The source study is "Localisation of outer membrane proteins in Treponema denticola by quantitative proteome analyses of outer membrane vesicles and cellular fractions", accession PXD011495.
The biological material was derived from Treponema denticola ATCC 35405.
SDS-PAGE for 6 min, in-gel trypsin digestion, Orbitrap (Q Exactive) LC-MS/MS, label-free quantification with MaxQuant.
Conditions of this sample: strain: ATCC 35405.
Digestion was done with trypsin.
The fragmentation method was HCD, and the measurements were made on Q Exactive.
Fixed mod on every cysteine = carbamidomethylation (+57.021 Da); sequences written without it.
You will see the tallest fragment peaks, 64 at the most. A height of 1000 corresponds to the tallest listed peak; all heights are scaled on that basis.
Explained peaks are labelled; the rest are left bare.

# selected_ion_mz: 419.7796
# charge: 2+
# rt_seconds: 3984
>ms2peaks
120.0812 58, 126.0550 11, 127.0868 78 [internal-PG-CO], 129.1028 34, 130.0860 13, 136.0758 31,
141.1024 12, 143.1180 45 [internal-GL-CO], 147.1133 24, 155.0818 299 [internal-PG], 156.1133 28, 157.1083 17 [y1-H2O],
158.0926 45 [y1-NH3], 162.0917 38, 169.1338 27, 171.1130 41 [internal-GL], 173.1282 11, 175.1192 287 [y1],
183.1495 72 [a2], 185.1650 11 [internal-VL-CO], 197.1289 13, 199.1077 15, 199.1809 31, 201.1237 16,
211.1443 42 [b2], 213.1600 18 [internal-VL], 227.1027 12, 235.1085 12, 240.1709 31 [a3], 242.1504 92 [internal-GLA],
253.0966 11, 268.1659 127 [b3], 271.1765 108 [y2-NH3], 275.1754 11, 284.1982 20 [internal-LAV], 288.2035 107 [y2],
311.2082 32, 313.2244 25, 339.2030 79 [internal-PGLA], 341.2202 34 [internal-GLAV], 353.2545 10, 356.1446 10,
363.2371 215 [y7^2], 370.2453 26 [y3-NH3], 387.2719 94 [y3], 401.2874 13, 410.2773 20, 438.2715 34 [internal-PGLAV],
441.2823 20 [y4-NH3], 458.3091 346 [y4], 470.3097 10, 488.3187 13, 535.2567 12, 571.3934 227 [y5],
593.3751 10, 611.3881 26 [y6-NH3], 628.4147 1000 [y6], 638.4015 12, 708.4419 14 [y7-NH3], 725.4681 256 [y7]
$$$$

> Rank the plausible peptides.
  LPGLAVLR (99%)

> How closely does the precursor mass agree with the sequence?
Calculated m/z 419.7791 implies an error of +1.2 ppm.